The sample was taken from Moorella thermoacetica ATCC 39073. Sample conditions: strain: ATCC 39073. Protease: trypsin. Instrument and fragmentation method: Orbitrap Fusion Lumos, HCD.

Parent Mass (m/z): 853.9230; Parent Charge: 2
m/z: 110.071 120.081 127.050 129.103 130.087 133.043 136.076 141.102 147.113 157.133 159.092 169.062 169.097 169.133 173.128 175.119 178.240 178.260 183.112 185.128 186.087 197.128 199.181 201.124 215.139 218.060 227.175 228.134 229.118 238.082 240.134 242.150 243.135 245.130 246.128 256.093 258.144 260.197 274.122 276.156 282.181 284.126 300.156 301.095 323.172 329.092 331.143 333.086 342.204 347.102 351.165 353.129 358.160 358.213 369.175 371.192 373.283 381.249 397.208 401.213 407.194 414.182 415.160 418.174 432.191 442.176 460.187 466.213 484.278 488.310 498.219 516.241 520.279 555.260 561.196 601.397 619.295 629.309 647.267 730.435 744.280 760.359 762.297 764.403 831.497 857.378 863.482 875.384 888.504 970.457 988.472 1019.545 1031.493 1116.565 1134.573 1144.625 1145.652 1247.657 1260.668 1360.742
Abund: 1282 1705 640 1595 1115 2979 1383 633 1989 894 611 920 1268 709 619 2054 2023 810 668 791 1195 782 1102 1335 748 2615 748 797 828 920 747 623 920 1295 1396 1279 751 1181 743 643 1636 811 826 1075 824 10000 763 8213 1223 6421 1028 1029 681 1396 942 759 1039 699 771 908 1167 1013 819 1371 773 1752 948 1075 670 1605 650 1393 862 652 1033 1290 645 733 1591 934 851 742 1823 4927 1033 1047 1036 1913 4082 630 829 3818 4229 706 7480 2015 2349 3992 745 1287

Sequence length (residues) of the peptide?
It contains 15 residues.

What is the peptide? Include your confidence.
EGC(cam)LLDMGTELDIIK, secure, 99%

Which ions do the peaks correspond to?
y1	147.11
y2	260.20
y3	373.28
y4	488.31
y5	601.40
y6	730.44
y8	888.50
y9	1019.55
y10	1134.57
y11	1247.66
y12	1360.74
b3	347.10
b4	460.19
y1-H2O	129.10
y1-NH3	130.09
y10-H2O	1116.57
b2-H2O	169.06
b3-H2O	329.09
b4-H2O	442.18
b5-H2O	555.26
a4	432.19
int. GC(cam)L	331.14
int. LLD	342.20
int. ELD	358.16
Imm-C(cam)	133.04

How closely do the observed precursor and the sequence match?
The calculated value is m/z 853.9206, and the resulting error is +2.8 ppm.

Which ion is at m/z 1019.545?
At m/z 1019.545: y9, corresponding to the last 9 residues (MGTELDIIK), charge 1+.

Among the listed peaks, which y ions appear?
y1, y2, y3, y4, y5, y6, y8, y9, y10, y11 and y12.

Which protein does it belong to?
Protein RecA (recA, Q2RJJ6), residues 275 to 289.